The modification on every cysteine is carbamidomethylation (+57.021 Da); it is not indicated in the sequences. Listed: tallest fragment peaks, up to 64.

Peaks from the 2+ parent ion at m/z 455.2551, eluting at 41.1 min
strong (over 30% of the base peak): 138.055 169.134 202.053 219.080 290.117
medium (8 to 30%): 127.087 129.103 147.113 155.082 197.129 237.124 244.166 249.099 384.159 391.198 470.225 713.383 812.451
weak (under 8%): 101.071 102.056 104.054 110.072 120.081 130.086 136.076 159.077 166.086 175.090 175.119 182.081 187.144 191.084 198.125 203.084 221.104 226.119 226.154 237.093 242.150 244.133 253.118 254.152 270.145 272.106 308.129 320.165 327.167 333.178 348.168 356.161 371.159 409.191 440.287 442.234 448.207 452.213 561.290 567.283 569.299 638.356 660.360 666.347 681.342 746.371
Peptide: PVGSEPVPK
ID confidence: 0.99
Modifications: none
Formula: C41H68N10O13
Monoisotopic mass: 908.4967 Da
Mass error: -1.2 ppm
Order not fixed by the main ion series: S4-E5
Identified fragments: 102.056 [imm. E]; 129.103 [y1-H2O+]; 130.086 [y1-NH3+]; 147.113 [y1+]; 169.134 [a2+]; 197.129 [b2+]; 226.154 [a3+]; 244.166 [y2+]; 254.152 [b3+]; 371.159 [internal-GSEP]; 440.287 [y4+]; 452.213 [b5-H2O+]; 470.225 [b5+]; 567.283 [b6+]; 638.356 [y6-H2O+]; 666.347 [b7+]; 713.383 [y7+]; 812.451 [y8+]

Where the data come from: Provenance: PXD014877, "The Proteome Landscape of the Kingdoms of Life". Recorded for this sample: organism: Gallus gallus; fraction: high-pH fraction 7. Digestion protease: trypsin. Spectra from Q Exactive, fragmentation method HCD.